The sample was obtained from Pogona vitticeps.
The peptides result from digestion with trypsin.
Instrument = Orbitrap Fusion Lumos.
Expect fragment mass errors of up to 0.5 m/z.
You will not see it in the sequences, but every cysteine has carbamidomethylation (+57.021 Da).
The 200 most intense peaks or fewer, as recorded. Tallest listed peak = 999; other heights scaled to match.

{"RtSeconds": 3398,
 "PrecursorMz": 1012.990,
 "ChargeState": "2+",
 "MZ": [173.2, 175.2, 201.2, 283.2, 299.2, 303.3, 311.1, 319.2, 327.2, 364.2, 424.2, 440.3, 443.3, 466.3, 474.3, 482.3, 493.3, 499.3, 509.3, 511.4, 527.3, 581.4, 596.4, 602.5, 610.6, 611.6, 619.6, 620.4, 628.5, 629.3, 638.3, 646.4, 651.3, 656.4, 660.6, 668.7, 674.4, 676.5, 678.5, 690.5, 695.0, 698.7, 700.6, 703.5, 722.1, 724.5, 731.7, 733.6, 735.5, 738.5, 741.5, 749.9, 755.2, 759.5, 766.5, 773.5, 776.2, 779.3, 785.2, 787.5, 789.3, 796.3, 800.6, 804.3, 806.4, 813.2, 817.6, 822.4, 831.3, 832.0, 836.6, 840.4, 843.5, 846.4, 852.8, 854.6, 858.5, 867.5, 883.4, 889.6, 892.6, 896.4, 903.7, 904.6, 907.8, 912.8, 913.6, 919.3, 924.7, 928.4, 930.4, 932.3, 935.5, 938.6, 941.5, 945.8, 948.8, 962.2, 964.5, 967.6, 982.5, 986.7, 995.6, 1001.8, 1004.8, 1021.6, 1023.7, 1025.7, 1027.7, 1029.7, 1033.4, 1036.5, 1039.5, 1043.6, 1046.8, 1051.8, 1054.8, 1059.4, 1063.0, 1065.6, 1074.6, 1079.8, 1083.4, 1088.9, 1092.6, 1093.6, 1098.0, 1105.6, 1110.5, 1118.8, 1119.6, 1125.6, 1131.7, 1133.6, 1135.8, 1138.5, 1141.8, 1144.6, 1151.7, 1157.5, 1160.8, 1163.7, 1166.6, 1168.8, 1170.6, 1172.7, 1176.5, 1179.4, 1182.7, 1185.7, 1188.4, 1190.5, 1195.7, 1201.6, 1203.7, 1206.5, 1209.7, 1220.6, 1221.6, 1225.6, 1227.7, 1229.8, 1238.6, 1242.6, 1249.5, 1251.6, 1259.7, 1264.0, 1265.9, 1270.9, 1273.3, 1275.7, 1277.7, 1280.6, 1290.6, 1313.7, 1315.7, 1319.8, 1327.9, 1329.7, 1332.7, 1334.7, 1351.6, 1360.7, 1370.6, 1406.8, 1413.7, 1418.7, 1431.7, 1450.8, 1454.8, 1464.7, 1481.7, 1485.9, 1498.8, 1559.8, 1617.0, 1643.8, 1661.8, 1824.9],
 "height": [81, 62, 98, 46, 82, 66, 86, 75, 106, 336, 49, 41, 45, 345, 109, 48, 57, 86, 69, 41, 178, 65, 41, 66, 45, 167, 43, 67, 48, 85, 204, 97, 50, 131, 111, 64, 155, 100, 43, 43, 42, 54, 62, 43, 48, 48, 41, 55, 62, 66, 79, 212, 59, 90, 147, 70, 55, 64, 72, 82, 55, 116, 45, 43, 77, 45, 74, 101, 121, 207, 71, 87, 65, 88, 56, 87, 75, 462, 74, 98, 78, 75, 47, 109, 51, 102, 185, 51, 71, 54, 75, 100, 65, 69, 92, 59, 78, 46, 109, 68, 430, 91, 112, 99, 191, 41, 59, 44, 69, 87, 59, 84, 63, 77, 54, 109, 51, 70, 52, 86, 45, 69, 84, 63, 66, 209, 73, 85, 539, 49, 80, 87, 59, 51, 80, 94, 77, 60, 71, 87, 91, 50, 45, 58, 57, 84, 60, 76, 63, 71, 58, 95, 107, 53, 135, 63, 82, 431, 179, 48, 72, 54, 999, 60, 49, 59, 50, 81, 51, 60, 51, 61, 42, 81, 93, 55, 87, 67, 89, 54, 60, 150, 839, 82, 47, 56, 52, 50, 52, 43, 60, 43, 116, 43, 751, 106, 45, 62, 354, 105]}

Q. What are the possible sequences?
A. SLYYFIQQDTKGDYQR
Assignment confidence: 99%

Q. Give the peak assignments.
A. 173.2 -> a2, 175.2 -> y1, 201.2 -> b2, 303.3 -> y2, 364.2 -> b3, 466.3 -> y3, 499.3 -> a4, 509.3 -> b4-H2O, 527.3 -> b4, 581.4 -> y4, 638.3 -> y5, 646.4 -> a5, 656.4 -> b5-H2O, 674.4 -> b5, 676.5 -> y11 2+, 749.9 -> y12 2+, 759.5 -> a6, 766.5 -> y6, 787.5 -> b6, 867.5 -> y7, 964.5 -> y8-H2O, 982.5 -> y8, 1043.6 -> b8, 1092.6 -> y9-H2O, 1110.5 -> y9, 1220.6 -> y10-H2O, 1221.6 -> y10-H2O isotope, 1238.6 -> y10, 1242.6 -> b10-NH3, 1259.7 -> b10, 1351.6 -> y11, 1370.6 -> b11-NH3, 1481.7 -> y12-NH3, 1498.8 -> y12, 1559.8 -> b13, 1643.8 -> y13-H2O, 1661.8 -> y13, 1824.9 -> y14

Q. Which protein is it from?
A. Annexin (ANXA2, A0ABM5EYN8), residues 314 to 329.

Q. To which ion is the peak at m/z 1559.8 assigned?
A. m/z 1559.8, ion b13, the first 13 residues (SLYYFIQQDTKGD), charge 1+.

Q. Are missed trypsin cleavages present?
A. n = 1; after K11.